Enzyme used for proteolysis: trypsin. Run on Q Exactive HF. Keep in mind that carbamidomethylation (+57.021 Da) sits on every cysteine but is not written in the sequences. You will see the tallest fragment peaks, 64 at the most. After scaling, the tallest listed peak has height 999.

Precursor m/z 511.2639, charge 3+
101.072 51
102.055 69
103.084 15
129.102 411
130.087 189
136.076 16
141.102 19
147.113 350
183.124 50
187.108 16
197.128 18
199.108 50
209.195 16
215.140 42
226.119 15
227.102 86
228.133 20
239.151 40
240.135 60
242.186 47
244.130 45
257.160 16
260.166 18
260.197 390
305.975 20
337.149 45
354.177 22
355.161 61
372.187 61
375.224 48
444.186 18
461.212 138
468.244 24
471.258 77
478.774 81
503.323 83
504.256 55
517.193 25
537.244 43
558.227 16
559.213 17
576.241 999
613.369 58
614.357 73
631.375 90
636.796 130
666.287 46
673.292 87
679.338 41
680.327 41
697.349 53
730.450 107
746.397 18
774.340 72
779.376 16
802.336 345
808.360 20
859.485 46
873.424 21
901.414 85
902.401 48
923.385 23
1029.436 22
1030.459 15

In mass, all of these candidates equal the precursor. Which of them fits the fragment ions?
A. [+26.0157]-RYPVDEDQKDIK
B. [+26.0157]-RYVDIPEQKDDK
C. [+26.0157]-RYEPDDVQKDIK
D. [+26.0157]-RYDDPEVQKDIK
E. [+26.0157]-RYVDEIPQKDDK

Pick D, [+26.0157]-RYDDPEVQKDIK.

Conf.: fairly confident
Fragment matches: 101.072: imm. Q | 102.055: imm. E | 129.102: y1-H2O | 130.087: y1-NH3 | 136.076: imm. Y | 147.113: y1 | 183.124: b1 | 199.108: int. PE-CO | 227.102: int. PE | 228.133: int. VQ | 242.186: y2-H2O | 244.130: int. KD | 257.160: int. QK | 260.197: y2 | 337.149: b5²⁺ | 372.187: int. QKD | 375.224: y3 | 444.186: b3-NH3 | 461.212: b3 | 471.258: int. VQKD | 478.774: y8²⁺ | 503.323: y4 | 558.227: b4-H2O | 559.213: b4-NH3 | 576.241: b4 | 613.369: y5-H2O | 614.357: y5-NH3 | 631.375: y5 | 636.796: b10²⁺ | 673.292: b5 | 697.349: int. PEVQKD | 730.450: y6 | 774.340: a6 | 802.336: b6 | 859.485: y7 | 901.414: b7